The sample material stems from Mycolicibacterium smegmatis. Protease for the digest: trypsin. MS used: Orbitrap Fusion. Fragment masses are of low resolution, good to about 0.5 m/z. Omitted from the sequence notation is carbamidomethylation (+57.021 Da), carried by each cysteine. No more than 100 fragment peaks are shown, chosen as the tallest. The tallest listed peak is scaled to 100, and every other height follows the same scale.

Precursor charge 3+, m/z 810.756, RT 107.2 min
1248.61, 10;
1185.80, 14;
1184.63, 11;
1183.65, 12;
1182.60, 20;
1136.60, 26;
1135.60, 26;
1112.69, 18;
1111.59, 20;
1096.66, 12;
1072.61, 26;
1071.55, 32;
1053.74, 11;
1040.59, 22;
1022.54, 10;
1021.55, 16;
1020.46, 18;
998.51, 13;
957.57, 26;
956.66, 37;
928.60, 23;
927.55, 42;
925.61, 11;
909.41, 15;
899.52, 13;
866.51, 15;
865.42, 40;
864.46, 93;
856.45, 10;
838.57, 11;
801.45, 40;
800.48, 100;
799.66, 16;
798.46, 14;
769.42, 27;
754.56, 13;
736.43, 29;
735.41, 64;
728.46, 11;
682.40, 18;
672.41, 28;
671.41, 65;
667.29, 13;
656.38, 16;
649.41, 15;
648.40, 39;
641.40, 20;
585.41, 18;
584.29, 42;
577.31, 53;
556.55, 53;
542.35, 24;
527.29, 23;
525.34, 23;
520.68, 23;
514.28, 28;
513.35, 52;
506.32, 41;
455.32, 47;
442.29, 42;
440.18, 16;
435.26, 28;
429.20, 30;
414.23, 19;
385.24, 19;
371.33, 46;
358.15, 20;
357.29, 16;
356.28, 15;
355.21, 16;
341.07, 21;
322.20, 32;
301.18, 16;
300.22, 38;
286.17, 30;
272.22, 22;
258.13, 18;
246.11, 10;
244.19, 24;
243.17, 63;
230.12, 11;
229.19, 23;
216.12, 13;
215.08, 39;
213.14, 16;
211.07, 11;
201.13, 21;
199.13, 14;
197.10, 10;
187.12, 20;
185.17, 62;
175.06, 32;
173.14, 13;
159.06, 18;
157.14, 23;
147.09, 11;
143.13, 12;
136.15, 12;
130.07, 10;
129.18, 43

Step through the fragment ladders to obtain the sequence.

Precursor (3+) at m/z 810.756: neutral mass 2429.246 Da.

Start at 19.018 (water plus a proton) and follow the y series from the C-terminus:
y1 175.06: +156.04 = R
y2 322.20: +147.14 = a gap consistent with F, or M(+15.99)
y3 435.26: +113.06 = L/I
y4 506.32: +71.06 = A
y5 577.31: +70.99 = A
y6 648.40: +71.09 = A
y7 735.41: +87.01 = S
y8 864.46: +129.05 = E
y(n) 1020.46: +156.00 = possibly R, or G + V (order not shown)
y(n) 1135.60: +115.14 = D
y(n) 1248.61: +113.01 = L/I
From the final y ion to the full peptide (MH+): 1181.64 = a stretch of undetermined residues

The b ladder begins at 1.007 (a proton) and is read from the N-terminus:
b2 243.17: +242.16 = possibly E + L/I, or K/Q + N (order not shown)
b(n) 542.35: +299.18 = possibly L/I + W (order not shown)
b(n) 641.40: +99.05 = V
b(n) 769.42: +128.02 = K/Q
b(n) 856.45: +87.03 = S
b(n) 1040.59: +184.14 = possibly A + L/I, or P + S (order not shown)
b(n) 1111.59: +71.00 = A
b(n) 1182.60: +71.01 = A

Putting the steps together: <gap 242.16><gap 299.18>V(K/Q)S<gap 184.14>AALD<gap 156.00>ESAAAL<gap 147.14>R. This is not a full sequence. L = Leu or Ile.

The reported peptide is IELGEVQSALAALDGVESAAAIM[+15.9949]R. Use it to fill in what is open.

242.16: IE, 242.127 by calculation
299.18: LGE, 299.148 by calculation
184.14: AL, 184.121 by calculation
156.00: GV, 156.090 by calculation
147.14: M[+15.9949], 147.035 by calculation
The whole peptide comes to 2429.247 Da, against 2429.246 measured.

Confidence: almost certain, 99%
Identified fragments:
157.14 y1-H2O
175.06 y1
215.08 a2
243.17 b2
322.20 y2
385.24 a4 or b7²⁺
435.26 y3
506.32 y4
542.35 b5
577.31 y5
641.40 b6
648.40 y6
649.41 y6 iso1
735.41 y7
736.43 y7 iso1
769.42 b7
856.45 b8
864.46 y8
865.42 y8 iso1
899.52 a9
927.55 b9 or b19²⁺
998.51 b21²⁺
1020.46 y10
1040.59 b10
1111.59 b11
1112.69 b11 iso1
1135.60 y11
1182.60 b12
1183.65 b12 iso1
1248.61 y12